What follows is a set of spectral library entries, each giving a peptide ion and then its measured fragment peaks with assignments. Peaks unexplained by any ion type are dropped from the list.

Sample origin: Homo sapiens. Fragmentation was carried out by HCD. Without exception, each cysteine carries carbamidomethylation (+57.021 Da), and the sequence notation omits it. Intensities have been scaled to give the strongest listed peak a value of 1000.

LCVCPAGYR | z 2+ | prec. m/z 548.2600
(133.043) 141 imm. C(cam)
(136.076) 209 imm. Y
(141.102) 26 int. PA-CO
(158.092) 40 y1-NH3
(169.097) 23 int. PA
(175.119) 197 y1
(226.118) 22 int. PAG
(232.112) 280 int. CV-CO
(246.127) 161 a2
(260.105) 149 int. CV
(274.122) 841 b2
(282.153) 21 y5++
(329.128) 78 int. CPA
(362.165) 42 y6++
(373.190) 88 b3
(395.204) 76 y3
(420.136) 75 int. CVC
(466.240) 40 y4
(546.265) 111 y5-NH3
(563.293) 872 y5
(706.296) 44 y6-NH3
(723.324) 919 y6
(822.392) 1000 y7
(982.427) 160 y8
How sure: 99%